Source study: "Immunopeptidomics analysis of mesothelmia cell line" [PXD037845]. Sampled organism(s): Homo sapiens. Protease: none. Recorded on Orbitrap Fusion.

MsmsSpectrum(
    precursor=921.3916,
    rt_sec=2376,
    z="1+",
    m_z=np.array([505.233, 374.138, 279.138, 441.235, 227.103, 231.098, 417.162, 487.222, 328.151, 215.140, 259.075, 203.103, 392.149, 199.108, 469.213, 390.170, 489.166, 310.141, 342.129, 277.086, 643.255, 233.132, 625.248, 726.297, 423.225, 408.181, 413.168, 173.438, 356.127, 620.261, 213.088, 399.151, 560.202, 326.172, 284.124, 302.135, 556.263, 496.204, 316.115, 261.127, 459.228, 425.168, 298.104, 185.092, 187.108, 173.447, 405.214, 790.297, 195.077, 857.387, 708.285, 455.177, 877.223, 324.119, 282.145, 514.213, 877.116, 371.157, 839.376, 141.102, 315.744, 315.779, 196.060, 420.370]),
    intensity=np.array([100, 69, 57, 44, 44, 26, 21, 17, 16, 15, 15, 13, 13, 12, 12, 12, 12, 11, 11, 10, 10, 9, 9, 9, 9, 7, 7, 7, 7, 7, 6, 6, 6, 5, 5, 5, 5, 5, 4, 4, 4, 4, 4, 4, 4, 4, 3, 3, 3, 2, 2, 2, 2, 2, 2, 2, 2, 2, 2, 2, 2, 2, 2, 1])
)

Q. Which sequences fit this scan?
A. TEADPEM(ox)I [99%]

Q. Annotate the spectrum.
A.
203.103  a(2)
215.140  y(2)-CH4SO
231.098  b(2)
261.127  y(2)-H2O
279.138  y(2)
284.124  internal ADP
298.104  internal EAD-H2O
302.135  b(3)
316.115  internal EAD
324.119  internal DPE-H2O
342.129  internal DPE
356.127  internal PEM(ox)-H2O
374.138  internal PEM(ox)
390.170  y(3)-H2O
399.151  b(4)-H2O
408.181  y(3)
413.168  internal EADP
417.162  b(4)
441.235  y(4)-CH4SO
487.222  y(4)-H2O
489.166  internal DPEM(ox)
496.204  b(5)-H2O
505.233  y(4)
514.213  b(5)
556.263  y(5)-CH4SO
620.261  y(5)
625.248  b(6)-H2O
643.255  b(6)
726.297  b(7)-CH4SO
790.297  b(7)
857.387  p-CH4SO

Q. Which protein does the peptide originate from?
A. Putative lipid scramblase CLPTM1 (CLPTM1, O96005), residues 216 to 223.

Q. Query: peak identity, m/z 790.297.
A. You are looking at b(7) at m/z 790.297, which corresponds to the first 7 residues (TEADPEM), charge 1+.

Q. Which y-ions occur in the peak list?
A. y2, y3, y4 and y5.